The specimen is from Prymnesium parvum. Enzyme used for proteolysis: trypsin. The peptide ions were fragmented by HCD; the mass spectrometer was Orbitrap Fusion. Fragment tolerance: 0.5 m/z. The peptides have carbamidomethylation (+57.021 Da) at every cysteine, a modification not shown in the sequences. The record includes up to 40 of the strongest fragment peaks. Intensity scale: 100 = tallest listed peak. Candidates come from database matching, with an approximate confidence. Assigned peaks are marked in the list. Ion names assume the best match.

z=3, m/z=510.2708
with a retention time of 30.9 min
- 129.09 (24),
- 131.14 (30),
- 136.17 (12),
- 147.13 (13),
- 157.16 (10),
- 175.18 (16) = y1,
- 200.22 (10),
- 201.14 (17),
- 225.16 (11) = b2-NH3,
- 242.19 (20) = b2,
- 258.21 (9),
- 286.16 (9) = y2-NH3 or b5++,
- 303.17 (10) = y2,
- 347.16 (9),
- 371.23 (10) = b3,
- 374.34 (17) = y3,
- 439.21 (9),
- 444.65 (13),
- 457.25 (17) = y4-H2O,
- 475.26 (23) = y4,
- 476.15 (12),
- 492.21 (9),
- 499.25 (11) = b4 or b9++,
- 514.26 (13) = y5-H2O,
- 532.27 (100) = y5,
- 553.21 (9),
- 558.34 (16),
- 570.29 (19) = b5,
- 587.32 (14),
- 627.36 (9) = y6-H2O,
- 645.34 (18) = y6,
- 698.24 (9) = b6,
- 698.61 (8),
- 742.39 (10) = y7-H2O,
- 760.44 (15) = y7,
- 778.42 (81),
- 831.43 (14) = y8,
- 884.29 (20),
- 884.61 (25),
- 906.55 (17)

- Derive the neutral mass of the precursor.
  That works out to 1527.791 Da: (m/z − 1.00728) × 3.

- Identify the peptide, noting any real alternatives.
  KLEQAQADIGTAQR
Confidence in the match: 99%
Not ruled out: none found

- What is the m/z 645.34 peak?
  The signal at m/z 645.34 is annotated y6: the last 6 residues (IGTAQR), charge 1+.

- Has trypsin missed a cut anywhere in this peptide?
  1: after K1.

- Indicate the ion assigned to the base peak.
  The ion y5 gives the peak at m/z 532.27; it corresponds to the last 5 residues (GTAQR), charge 1+.

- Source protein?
  AAA+ ATPase domain-containing protein (AB1Y20_008392, A0AB34ITP7), residues 199 to 212.